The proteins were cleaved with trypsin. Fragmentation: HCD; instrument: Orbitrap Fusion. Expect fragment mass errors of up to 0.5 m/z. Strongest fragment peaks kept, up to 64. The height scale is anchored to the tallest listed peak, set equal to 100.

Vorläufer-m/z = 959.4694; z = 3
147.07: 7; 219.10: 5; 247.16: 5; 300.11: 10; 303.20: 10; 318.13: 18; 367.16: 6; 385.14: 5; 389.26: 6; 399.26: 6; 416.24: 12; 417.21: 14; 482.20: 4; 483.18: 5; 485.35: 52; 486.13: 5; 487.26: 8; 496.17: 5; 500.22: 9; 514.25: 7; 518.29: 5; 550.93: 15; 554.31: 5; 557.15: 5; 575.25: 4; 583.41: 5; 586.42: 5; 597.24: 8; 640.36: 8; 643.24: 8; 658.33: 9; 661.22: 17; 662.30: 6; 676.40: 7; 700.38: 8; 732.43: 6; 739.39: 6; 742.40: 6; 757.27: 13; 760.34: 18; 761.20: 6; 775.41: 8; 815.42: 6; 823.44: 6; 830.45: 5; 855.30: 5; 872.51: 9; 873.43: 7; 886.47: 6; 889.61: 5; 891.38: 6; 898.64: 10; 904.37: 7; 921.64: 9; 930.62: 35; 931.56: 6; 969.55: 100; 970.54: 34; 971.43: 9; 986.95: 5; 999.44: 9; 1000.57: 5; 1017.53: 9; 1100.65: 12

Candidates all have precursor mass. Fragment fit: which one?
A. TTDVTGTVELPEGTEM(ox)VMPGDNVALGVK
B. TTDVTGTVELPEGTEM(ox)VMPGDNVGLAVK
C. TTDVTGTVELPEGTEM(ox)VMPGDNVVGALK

Choice A, TTDVTGTVELPEGTEM(ox)VMPGDNVALGVK. Totals of matched b and y ions: 22 for A, 20 for B and 20 for C.

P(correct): 95%
Assigned peaks: {"y1": 147.07, "b3-H2O": 300.11, "y3": 303.20, "b3": 318.13, "a4": 389.26, "y4": 416.24, "b4": 417.21, "y10++": 485.35, "y5": 487.26, "b5-H2O": 500.22, "b5": 518.29, "y11++": 550.93, "b6": 575.25, "y6": 586.42, "b7-H2O": 658.33, "b7": 676.40, "y7": 700.38, "b8": 775.41, "y8": 815.42, "y9": 872.51, "b9-H2O": 886.47, "b9": 904.37, "y18-H2O++": 921.64, "y18++": 930.62, "y10": 969.55, "y10 iso1": 970.54, "y19++": 986.95, "b10-H2O": 999.44, "b10-H2O iso1": 1000.57, "b10": 1017.53, "y11": 1100.65}